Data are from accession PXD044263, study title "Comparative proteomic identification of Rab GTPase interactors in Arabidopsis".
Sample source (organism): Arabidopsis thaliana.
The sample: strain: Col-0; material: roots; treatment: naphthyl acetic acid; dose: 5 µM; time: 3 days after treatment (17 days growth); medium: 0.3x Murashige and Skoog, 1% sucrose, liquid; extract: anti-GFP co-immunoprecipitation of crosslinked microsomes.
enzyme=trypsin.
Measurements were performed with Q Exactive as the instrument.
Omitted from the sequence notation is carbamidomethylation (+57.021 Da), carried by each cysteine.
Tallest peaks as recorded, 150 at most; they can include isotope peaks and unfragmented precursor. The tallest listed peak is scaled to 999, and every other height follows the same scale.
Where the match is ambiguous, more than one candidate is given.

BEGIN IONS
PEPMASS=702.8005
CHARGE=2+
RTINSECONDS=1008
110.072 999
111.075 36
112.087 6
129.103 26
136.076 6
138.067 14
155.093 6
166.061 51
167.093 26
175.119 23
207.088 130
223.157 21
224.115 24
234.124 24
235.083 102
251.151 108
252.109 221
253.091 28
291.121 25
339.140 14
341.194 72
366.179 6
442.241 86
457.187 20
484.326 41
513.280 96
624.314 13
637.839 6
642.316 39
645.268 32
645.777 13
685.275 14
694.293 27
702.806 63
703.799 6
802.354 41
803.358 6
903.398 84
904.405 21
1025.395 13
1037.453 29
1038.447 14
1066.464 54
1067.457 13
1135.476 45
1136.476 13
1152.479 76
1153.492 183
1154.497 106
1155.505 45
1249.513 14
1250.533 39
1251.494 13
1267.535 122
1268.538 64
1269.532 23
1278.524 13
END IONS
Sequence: HIDYDNYDGHR
Assignment confidence: 0.90
Could also be: nothing close
Modifications: none | Molecular formula: C60H81N19O21 | Theoretical neutral mass: 1403.5854 Da | Error: +0.7 ppm | Matched intensity: 42% | Observed mass: 1403.586 Da | Order not fixed by the main ion series: Y4-H10
Peak identities:
110.072 → imm(H)
111.075 → imm(H) isotope
112.087 → imm(R-NH3)
136.076 → imm(Y)
175.119 → y1
223.157 → a2
251.151 → b2
366.179 → b3
694.293 → precursor-NH3++
1249.513 → y10-H2O
1267.535 → y10
1268.538 → y10 isotope
1269.532 → y10 2nd isotope